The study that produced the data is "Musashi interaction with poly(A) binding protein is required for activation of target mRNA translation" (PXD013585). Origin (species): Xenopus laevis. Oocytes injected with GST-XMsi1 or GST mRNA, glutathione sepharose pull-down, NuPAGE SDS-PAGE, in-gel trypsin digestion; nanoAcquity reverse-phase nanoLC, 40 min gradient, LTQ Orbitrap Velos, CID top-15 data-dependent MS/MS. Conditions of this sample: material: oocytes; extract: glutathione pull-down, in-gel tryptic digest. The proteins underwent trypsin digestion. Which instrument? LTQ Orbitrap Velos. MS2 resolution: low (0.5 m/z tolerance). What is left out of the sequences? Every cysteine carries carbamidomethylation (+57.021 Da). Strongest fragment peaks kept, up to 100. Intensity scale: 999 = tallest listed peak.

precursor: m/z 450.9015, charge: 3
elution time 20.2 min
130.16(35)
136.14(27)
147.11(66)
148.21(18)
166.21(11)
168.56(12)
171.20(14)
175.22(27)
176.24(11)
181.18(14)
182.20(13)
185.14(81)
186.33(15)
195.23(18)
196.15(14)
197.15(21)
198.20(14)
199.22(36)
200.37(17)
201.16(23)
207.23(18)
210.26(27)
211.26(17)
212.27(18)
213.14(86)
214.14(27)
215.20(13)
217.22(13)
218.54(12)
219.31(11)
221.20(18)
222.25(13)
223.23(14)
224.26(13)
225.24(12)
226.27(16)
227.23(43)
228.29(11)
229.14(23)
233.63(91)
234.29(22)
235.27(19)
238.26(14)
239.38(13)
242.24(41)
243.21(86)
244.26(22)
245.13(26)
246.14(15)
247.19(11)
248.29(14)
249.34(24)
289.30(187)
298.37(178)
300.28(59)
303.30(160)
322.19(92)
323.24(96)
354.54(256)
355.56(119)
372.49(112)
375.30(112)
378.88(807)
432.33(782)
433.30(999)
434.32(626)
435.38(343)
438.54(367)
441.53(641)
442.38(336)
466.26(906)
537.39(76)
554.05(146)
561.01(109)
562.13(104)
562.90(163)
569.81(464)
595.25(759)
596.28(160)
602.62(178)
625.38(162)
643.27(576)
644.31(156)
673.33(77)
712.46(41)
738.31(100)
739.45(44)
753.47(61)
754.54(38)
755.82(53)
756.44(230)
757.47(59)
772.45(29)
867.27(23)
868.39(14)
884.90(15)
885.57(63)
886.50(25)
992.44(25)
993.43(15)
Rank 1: VISVDELEYRQ
Confidence in the match: firm, 99%
Modifications: none
Elemental formula: C59H95N15O21
Precursor mass error: -0.0 ppm
Intensity explained: 45%
Cleavages seen: 7 of 10
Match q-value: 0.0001
Measured neutral mass: 1349.683 Da
Labelled peaks: y(1) = 147.11, y(2) = 303.30, y(3) = 466.26, y(3)(2+) = 233.63, y(4) = 595.25, y(4)(2+) = 298.37, y(5)(2+) = 354.54, y(9)(2+) = 569.81, b(2) = 213.14, b(3) = 300.28, b(6) = 643.27, b(6)(2+) = 322.19, b(7) = 756.44, b(7)(2+) = 378.88, b(8) = 885.57, y(9)-H2O(2+) = 561.01, b(6)-H2O = 625.38, a(2) = 185.14, imm Y = 136.14, y(4) iso1 = 596.28, b(6) iso1 = 644.31, b(7) iso1 = 757.47, b(8) iso1 = 886.50